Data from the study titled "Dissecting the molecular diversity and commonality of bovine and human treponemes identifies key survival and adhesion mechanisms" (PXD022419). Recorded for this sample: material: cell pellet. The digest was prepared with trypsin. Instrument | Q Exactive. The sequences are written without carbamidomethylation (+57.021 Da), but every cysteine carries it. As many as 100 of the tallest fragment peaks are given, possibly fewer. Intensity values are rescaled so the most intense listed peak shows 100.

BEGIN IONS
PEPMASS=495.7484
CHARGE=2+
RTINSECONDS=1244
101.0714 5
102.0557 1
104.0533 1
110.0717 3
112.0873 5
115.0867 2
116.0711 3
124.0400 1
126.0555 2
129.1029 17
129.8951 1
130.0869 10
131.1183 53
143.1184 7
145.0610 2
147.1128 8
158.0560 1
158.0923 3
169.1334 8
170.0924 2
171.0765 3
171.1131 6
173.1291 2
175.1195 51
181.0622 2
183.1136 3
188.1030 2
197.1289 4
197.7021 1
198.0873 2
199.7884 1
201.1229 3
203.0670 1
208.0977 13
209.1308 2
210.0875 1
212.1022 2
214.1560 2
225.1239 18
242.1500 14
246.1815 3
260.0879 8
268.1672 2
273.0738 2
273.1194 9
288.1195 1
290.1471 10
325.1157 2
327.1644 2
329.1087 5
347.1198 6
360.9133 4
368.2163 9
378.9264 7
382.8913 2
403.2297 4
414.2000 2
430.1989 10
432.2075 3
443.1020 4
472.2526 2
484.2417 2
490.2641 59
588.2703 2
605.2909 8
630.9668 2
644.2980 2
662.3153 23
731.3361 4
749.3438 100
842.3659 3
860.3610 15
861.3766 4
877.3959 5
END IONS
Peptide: LQSGDSIDR [0.99]
Chemical formula: C39H67N13O17 | Precursor mass error: +4.5 ppm | Bond coverage: 8 of 8 | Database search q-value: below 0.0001
Peaks accounted for: {"immonium Q": 101.0714, "immonium R-NH3": 112.0873, "internal SG": 145.0610, "y1-NH3": 158.0923, "internal SI-CO": 173.1291, "y1": 175.1195, "internal SI-H2O": 183.1136, "internal SI": 201.1229, "internal DS": 203.0670, "a2": 214.1560, "b2-NH3": 225.1239, "b2": 242.1500, "internal SGD": 260.0879, "y2-NH3": 273.1194, "y2": 290.1471, "internal SGDS": 347.1198, "y3": 403.2297, "y8-H2O++": 430.1989, "y4-H2O": 472.2526, "y4": 490.2641, "b6": 588.2703, "y5": 605.2909, "y6-H2O": 644.2980, "y6": 662.3153, "y7-H2O": 731.3361, "y7": 749.3438, "y8": 877.3959}